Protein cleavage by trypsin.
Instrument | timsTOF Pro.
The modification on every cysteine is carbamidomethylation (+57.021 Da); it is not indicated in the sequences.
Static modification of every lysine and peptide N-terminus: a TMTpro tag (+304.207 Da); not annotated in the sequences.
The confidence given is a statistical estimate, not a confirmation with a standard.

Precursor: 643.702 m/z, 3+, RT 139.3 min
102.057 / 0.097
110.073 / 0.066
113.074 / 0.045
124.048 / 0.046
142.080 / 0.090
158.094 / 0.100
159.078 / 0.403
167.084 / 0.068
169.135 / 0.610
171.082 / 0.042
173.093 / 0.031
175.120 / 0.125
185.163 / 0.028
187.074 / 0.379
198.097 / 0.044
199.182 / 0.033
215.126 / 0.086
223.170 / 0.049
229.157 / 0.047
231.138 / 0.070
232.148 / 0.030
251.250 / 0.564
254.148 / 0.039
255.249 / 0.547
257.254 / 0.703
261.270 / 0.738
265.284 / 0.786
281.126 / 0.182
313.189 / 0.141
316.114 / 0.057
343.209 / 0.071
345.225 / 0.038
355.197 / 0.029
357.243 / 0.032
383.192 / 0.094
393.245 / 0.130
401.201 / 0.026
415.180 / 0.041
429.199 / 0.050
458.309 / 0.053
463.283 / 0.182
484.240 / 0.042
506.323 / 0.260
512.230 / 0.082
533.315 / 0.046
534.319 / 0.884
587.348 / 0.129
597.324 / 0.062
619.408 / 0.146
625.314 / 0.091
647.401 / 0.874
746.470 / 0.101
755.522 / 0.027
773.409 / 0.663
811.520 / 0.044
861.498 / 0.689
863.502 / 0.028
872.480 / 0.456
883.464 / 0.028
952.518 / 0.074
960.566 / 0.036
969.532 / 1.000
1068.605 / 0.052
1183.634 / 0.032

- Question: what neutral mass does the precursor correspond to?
  Neutral mass: 1928.084 Da; formula: (m/z − 1.00728) × 3.

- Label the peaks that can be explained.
  175.120: y(1)+
345.225: y(3)+
458.309: y(4)+
587.348: y(5)+
773.409: y(7)+
872.480: y(8)+
969.532: y(9)+
1068.605: y(10)+
1183.634: y(11)+
463.283: b(2)+
534.319: b(3)+
647.401: b(4)+
746.470: b(5)+
861.498: b(6)+
960.566: b(7)+
158.094: y(1)-NH3+
952.518: y(9)-NH3+
506.323: a(3)+
619.408: a(4)+
254.148: int(PVG)
316.114: int(GEE)
383.192: int(PVGE)
415.180: int(VGEE)
429.199: int(GEEL)
512.230: int(PVGEE)
625.314: int(PVGEEL)

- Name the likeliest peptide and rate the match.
  TGAIVDVPVGEELLGR (confidence 99%)

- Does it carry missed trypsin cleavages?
  Missed cleavages: none.

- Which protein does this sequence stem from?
  ATP synthase subunit alpha (Atp5f1a, A0A061ICE4), residues 134 to 149.